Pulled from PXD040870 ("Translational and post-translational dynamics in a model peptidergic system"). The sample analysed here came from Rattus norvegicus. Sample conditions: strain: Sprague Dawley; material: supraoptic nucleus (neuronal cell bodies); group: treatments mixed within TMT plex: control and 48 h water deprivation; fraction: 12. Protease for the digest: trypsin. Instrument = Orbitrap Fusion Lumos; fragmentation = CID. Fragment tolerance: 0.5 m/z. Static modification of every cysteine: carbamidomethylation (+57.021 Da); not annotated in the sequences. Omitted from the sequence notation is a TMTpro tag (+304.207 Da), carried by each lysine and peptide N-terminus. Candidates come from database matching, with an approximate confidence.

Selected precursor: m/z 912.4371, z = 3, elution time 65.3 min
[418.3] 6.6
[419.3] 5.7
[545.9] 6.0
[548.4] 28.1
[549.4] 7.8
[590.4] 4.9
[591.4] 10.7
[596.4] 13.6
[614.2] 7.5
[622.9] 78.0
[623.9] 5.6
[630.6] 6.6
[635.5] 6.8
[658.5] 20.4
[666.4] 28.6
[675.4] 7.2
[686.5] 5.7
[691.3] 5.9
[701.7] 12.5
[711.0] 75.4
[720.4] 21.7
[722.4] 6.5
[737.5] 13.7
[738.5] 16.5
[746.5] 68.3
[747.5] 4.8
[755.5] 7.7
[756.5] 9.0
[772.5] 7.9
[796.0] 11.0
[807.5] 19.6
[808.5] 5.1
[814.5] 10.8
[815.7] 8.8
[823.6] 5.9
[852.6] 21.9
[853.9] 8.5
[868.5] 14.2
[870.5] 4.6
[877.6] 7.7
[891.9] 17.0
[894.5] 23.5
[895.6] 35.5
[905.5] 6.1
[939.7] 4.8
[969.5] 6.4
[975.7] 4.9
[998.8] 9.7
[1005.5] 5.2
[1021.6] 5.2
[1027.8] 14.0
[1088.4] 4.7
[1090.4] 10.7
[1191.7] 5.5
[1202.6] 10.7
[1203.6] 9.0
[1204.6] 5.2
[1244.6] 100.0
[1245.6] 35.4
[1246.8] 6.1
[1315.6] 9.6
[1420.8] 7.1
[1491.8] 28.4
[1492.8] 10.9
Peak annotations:
* 418.3 = y4+
* 691.3 = y6+
* 1090.4 = y11+
* 545.9 = y11++
* 1244.6 = y13+
* 622.9 = y13++
* 1315.6 = y14+
* 658.5 = y14++
* 419.3 = b1+
* 591.4 = b3+
* 720.4 = b4+
* 807.5 = b5+
* 1005.5 = b7+
* 1191.7 = b9+
* 596.4 = b9++
* 1420.8 = b12+
* 711.0 = b12++
* 1491.8 = b13+
* 746.5 = b13++
* 823.6 = b15++
* 737.5 = b13-H2O++
* 814.5 = b15-H2O++
* 808.5 = b5+ isotope
* 1245.6 = y13+ isotope
* 1492.8 = b13+ isotope
Possible identities:
1) NTAESPTGESAAAPGPSGSACLDAGR, 90%
Theoretical neutral mass: 2734.2789 Da
Precursor mass error: +3.9 ppm
Cleavages seen: 11 of 25
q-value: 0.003
Residues whose order the peaks leave open: T2-A3, P6-T7, G8-E9, S10-A12, P14-G15, P16-A20, C21-L22, D23-R26